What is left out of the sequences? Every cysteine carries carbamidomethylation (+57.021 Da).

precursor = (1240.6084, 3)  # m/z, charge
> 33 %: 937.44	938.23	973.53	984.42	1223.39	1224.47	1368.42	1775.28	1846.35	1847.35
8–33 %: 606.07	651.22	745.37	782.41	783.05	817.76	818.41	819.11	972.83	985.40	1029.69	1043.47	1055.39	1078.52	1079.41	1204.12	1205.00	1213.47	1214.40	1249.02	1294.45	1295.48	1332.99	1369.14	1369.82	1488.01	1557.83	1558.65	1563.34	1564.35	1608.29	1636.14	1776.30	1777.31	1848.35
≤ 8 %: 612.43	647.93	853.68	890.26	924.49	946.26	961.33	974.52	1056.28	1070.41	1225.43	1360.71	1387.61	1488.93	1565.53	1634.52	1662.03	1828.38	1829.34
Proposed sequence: NGFWTPATANAQCDGALAPAAAPTAAPAAPAAPVVSSEK
How sure: 90%
Modified residues: only the fixed ones; Formula: C163H251N45O53S; Monoisotopic mass: 3718.8050 Da; Matched intensity: 55%; Backbone bonds with an ion: 16 of 38; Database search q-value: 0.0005; Measured neutral mass: 3718.803 Da; Residues the ladder does not order: N1-G2, F3-W4, P6-A9, N10-A16, P19-A20, P23-A25, P27-A28, P30-A32, P33-V35, S36-K39
Assigned peaks: 606.07: b5 | 612.43: y13^2 | 745.37: y7 | 782.41: y17^2 | 817.76: y18^2 | 853.68: y19^2 | 937.44: y21^2 | 946.26: b9 | 972.83: y22^2 | 984.42: y10 | 985.40: y10+i | 1029.69: y23^2 | 1043.47: b21^2 | 1055.39: y11 | 1056.28: y11+i | 1079.41: b22^2 | 1213.47: b25^2 | 1223.39: y13 | 1224.47: y13+i | 1249.02: b26^2 | 1294.45: y14 | 1295.48: y14+i | 1332.99: b28^2 | 1368.42: b29^2 | 1387.61: y30^2 | 1488.01: b32^2 | 1557.83: y34^2 | 1563.34: y17 or a15 | 1608.29: y35^2 | 1636.14: b35^2 | 1775.28: y37^2

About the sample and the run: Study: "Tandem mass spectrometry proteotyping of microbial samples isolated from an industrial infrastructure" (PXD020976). Digestion of the proteins employed trypsin. These spectra were measured on LTQ Orbitrap. MS2 resolution: low (0.5 m/z tolerance).